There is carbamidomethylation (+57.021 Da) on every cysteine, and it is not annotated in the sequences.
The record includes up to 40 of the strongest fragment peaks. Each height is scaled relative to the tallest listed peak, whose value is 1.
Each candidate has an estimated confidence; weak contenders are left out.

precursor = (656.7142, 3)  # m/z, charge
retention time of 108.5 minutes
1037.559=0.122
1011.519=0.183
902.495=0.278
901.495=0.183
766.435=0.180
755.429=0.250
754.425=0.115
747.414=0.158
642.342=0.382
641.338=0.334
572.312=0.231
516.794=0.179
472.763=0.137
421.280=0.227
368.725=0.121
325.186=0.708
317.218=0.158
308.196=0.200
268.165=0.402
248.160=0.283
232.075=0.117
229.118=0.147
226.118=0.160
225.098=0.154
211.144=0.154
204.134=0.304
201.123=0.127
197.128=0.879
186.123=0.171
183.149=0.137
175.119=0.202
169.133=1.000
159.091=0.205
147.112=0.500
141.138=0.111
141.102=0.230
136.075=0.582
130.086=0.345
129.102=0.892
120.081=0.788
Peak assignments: 147.112 is y1, 204.134 is y2, 317.218 is y3, 1011.519 is y10, 197.128 is b2, 268.165 is b3, 325.186 is b4, 129.102 is y1-H2O, 130.086 is y1-NH3, 186.123 is y2-H2O, 169.133 is a2, 308.196 is int(LPP), 421.280 is int(LPPI)
Candidates:
* [+26.0157]-VAAGLPPILVHTDAAQALGK (0.40)
* anything else (0.60)

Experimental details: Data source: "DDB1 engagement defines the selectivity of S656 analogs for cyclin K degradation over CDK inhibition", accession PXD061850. This sample is of Homo sapiens origin. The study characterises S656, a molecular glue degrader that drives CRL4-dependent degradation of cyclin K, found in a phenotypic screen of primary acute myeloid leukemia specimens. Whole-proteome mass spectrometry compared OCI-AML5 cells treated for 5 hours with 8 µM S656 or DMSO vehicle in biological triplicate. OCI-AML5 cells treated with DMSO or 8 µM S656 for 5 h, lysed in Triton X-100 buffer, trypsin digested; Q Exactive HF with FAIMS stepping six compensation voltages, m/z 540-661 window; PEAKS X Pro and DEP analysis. The sample: strain: OCI-AML5; material: cells. Digestion: trypsin. Instrument used: Q Exactive HF. Fragmentation used: HCD.